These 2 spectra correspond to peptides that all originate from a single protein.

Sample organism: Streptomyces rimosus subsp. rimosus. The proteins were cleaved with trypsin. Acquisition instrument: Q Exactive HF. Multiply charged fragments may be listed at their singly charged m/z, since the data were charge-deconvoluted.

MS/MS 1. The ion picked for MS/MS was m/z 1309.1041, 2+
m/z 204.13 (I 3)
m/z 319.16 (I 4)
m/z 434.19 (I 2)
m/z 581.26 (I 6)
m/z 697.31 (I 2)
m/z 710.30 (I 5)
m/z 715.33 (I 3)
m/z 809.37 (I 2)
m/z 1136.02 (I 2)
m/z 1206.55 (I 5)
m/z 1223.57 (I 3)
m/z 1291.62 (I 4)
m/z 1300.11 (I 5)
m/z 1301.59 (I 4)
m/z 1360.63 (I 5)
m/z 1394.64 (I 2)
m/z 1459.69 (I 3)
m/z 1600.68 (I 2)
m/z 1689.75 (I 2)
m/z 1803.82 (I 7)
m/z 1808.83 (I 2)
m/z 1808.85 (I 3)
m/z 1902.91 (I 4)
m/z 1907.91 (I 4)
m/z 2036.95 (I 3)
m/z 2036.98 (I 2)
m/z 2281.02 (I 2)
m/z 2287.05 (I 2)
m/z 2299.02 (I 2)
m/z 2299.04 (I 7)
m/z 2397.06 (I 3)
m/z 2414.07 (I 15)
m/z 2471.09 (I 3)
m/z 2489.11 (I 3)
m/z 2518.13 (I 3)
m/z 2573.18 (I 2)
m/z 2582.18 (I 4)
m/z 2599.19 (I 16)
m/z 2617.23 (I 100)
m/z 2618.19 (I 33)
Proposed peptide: VTEQQEVNTEVHREEVEFDDGK
Certainty: 99%
Peak identities: 2414.07 -> b20 | 1803.82 -> y15 | 2299.04 -> b19 | 581.26 -> y5 | 1206.55 -> y10-NH3 | 710.30 -> y6 | 1300.11 -> precursor-H2O^2 | 1360.63 -> y11 | 1907.91 -> b16 | 319.16 -> y3 | 1902.91 -> y16 | 1223.57 -> y10 | 715.33 -> b6 | 2036.95 -> b17 | 204.13 -> y2 | 1459.69 -> y12 | 2471.09 -> b21 | 2397.06 -> b20-NH3 | 1808.85 -> b15 | 2518.13 -> y21 | 434.19 -> y4 | 809.37 -> y7 | 2281.02 -> b19-H2O | 1689.75 -> y14 | 1394.64 -> b12 | 697.31 -> b6-H2O | 1136.02 -> y19-NH3^2

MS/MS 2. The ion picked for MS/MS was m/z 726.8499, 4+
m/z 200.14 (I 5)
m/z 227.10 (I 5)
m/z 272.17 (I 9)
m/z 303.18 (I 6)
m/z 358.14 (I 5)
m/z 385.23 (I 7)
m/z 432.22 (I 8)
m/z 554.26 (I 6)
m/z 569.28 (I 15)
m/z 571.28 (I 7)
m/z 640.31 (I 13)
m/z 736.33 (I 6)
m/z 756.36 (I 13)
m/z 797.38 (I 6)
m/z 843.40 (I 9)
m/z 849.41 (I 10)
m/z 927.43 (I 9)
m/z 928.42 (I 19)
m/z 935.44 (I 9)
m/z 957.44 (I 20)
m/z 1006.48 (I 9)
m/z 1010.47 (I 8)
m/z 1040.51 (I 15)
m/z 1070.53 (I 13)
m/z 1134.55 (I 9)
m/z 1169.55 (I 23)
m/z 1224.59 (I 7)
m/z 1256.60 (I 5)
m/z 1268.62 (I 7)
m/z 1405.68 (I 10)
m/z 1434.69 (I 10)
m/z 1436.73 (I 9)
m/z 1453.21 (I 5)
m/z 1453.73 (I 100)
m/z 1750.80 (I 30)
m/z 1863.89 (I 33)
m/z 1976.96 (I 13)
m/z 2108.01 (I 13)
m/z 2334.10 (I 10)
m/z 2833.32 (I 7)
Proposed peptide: AKEQNPEMIISEEHVELGTEAHEAGR
Certainty: 99%
Peak identities: 1863.89 -> y17 | 1750.80 -> y16 | 1169.55 -> y11 | 928.42 -> b8 | 1040.51 -> y10 | 569.28 -> y5 | 1976.96 -> y18 | 640.31 -> y6 | 2108.01 -> y19 | 2334.10 -> y21 | 1405.68 -> y13 | 927.43 -> y9 | 432.22 -> y4 | 571.28 -> b5 | 1268.62 -> y12 | 2833.32 -> y25 | 1224.59 -> y22^2 | 303.18 -> y3 | 554.26 -> b5-NH3 | 797.38 -> b7 | 200.14 -> b2 | 358.14 -> PEM internal | 227.10 -> PE internal

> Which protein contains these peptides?
PRC-barrel domain protein (SRIMR7_11620, A0ABY3YY85).

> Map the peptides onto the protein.
AKEQNPEMIISEEHVELGTEAHEAGR (171-196), VTEQQEVNTEVHREEVEFDDGK (274-295).

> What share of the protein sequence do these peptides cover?
48 of its 321 residues (15%).